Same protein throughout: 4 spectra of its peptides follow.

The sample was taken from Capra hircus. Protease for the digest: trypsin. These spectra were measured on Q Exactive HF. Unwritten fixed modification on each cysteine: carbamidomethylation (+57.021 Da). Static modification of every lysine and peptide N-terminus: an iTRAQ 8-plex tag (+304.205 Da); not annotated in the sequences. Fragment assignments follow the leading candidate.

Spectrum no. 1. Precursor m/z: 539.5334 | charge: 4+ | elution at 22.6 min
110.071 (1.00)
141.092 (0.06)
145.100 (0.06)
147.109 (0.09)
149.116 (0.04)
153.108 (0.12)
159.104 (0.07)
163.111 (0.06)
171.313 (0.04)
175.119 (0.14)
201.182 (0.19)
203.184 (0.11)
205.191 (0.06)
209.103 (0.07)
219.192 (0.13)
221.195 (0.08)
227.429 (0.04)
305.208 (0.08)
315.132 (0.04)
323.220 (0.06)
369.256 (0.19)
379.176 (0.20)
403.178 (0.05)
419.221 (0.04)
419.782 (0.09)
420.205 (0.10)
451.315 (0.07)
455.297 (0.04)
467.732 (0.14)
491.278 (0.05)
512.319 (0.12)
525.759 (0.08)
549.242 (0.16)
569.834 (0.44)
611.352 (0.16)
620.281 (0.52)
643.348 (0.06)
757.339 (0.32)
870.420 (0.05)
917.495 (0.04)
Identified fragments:
mz,ion
175.119,y1
420.205,y3
549.242,y4
620.281,y5
757.339,y6
379.176,y6++
870.420,y7
369.256,b1++
419.782,b2++
455.297,b3++
512.319,b4++
569.834,b5++
643.348,b6++
403.178,y3-NH3
209.103,internal-HA
110.071,imm. H
Possible sequences:
1. KTANDM[+15.9949]IHAENMR [almost certain, 99%]

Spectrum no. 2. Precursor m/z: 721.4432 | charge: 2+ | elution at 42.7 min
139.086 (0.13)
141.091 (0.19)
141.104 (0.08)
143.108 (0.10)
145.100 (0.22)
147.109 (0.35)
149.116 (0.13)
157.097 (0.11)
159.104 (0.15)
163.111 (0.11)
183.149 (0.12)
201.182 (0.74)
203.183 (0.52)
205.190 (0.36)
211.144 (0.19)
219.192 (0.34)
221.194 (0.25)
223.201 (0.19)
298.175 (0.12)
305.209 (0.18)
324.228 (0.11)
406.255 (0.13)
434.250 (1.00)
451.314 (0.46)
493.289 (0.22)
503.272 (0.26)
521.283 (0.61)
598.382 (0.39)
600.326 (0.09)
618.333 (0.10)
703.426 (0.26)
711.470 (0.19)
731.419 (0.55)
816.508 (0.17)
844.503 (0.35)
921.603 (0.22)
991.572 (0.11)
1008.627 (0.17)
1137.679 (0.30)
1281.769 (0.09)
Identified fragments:
mz,ion
451.314,y1
598.382,y2
711.470,y3
921.603,y5
1008.627,y6
434.250,b1
521.283,b2
618.333,b3
731.419,b4
844.503,b5
991.572,b6
503.272,b2-H2O
600.326,b3-H2O
406.255,a1
493.289,a2
703.426,a4
816.508,a5
183.149,internal-PL-CO
211.144,internal-PL
298.175,internal-SPL
324.228,internal-PLL
305.209,intact tag
Possible sequences:
1. ESPLLFK [almost certain, 99%]

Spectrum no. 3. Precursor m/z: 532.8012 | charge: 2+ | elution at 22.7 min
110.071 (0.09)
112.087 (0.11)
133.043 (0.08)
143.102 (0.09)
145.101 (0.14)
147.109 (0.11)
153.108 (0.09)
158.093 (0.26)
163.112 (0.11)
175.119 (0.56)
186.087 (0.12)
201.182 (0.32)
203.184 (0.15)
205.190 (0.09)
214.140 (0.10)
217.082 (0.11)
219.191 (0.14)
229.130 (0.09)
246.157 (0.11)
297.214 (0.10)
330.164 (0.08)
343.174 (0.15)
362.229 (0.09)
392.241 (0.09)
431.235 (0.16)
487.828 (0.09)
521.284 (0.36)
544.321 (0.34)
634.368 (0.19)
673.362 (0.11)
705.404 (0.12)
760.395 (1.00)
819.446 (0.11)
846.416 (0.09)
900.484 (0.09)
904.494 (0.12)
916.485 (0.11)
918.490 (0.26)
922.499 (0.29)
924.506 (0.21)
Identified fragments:
mz,ion
175.119,y1
246.157,y2
431.235,y4
544.321,y5
673.362,y6
392.241,b1
521.284,b2
634.368,b3
705.404,b4
819.446,b5
158.093,y1-NH3
229.130,y2-NH3
343.174,y3-NH3
112.087,imm. R-NH3
Possible sequences:
1. SELANAR [almost certain, 99%]

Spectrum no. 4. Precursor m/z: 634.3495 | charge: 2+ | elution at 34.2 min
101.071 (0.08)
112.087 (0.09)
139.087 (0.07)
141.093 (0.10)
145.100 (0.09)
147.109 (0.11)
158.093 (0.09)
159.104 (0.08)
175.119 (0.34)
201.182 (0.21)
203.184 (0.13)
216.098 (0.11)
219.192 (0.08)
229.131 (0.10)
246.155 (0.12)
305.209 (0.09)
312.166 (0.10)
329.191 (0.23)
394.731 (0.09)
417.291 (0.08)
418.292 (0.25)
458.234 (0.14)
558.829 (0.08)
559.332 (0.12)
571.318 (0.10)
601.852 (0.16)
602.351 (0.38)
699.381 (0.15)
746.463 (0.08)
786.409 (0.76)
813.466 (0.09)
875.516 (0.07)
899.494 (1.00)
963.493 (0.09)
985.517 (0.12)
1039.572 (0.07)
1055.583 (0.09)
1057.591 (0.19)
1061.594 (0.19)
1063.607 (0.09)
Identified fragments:
mz,ion
175.119,y1
246.155,y2
418.292,b1
746.463,b4
875.516,b5
158.093,y1-NH3
229.131,y2-NH3
329.191,y3-CH4SO
458.234,y4-CH4SO
571.318,y5-CH4SO
786.409,y7-CH4SO
602.351,parent-CH4SO++
101.071,imm. Q
112.087,imm. R-NH3
305.209,intact tag
Possible sequences:
1. ISQLEM[+15.9949]AR [almost certain, 99%]

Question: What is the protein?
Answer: Moesin (MSN, A0A452EEE2).

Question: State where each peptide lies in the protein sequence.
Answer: ESPLLFK (162-168), ISQLEMAR (517-524), SELANAR (616-622), KTANDMIHAENMR (627-639).

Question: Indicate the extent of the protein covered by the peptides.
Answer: 35 of its 666 residues (5%).